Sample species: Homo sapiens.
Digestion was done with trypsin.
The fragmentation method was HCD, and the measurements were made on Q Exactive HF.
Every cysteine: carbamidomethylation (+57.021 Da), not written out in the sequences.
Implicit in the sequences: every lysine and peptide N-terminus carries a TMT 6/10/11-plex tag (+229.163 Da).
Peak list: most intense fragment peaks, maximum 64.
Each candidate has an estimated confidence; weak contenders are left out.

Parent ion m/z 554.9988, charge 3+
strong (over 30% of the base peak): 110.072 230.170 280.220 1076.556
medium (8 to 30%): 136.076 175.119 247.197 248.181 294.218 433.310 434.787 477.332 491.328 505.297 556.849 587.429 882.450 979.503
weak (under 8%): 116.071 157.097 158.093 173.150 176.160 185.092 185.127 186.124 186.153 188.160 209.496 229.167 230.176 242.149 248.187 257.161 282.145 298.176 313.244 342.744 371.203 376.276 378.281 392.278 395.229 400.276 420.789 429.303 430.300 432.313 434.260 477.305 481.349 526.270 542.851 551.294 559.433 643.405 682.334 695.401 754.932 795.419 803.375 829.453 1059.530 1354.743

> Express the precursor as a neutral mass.
The calculation (m/z − 1.00728) × 3 returns 1661.975 Da.

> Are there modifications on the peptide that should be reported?
No, there is none to report.

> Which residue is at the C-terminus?
R, that is, arginine.

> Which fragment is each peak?
* 175.119 = y1 +R
* 551.294 = y4 +YNV
* 682.334 = y5 +M
* 795.419 = y6 +L
* 882.450 = y7 +S
* 979.503 = y8 +P
* 1076.556 = y9 +P
* 587.429 = b1 +K
* 294.218 = b1^2+
* 342.744 = b2^2+ +P
* 434.787 = b4^2+ +PS
* 491.328 = b5^2+ +L
* 556.849 = b6^2+ +M
* 695.401 = b8^2+ +YN
* 158.093 = y1-NH3
* 257.161 = y2-NH3
* 371.203 = y3-NH3
* 1059.530 = y9-NH3
* 559.433 = a1
* 282.145 = PPS internal
* 298.176 = PSL internal
* 395.229 = PPSL internal
* 526.270 = PPSLM internal
* 136.076 = immonium Y
* 230.170 = whole tag

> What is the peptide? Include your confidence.
1) KPPSLMYNVR - 99%